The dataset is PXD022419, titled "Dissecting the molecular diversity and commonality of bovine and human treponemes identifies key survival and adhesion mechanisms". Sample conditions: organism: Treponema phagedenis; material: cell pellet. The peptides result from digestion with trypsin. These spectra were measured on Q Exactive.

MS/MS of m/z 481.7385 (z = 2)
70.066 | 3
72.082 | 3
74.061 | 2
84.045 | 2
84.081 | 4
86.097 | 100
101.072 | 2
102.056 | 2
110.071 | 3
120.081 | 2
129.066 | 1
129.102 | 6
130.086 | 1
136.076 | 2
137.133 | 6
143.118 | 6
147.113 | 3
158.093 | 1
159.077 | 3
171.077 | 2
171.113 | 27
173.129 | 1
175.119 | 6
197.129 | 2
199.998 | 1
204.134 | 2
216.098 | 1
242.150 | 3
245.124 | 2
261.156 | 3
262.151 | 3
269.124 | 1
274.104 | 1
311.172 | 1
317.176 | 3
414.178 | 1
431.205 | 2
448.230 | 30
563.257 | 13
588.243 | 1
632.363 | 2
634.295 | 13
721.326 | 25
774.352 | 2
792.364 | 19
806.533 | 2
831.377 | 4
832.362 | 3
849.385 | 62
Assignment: IGASADWSR - confident, 99%
PTMs: none | Molecular formula: C41H63N13O14 | Precursor error: +0.7 ppm | Matched intensity: 84% | Bonds covered: 8 of 8 | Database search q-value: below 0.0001 | Protein: Valine--tRNA ligase (valS, A0A0B7H1N8) | Neutral mass: 961.462 Da | Order taken from the database: none
Assigned peaks: L/I immonium at 86.097 | y8 at 849.385 | y3 at 448.230 | b2 at 171.113 | y6 at 721.326 | y7 at 792.364 | y5 at 634.295 | y4 at 563.257 | y1 at 175.119 | a2 at 143.118 | y8-H2O at 831.377 | b3 at 242.150 | internal-AS at 159.077 | y2 at 262.151 | y8-NH3 at 832.362 | internal-GA-CO at 101.072 | y2-NH3 at 245.124 | y3-NH3 at 431.205 | y7-H2O at 774.352 | internal-GAS at 216.098 | internal-GA at 129.066 | internal-SAD at 274.104 | b4-H2O at 311.172 | y1-NH3 at 158.093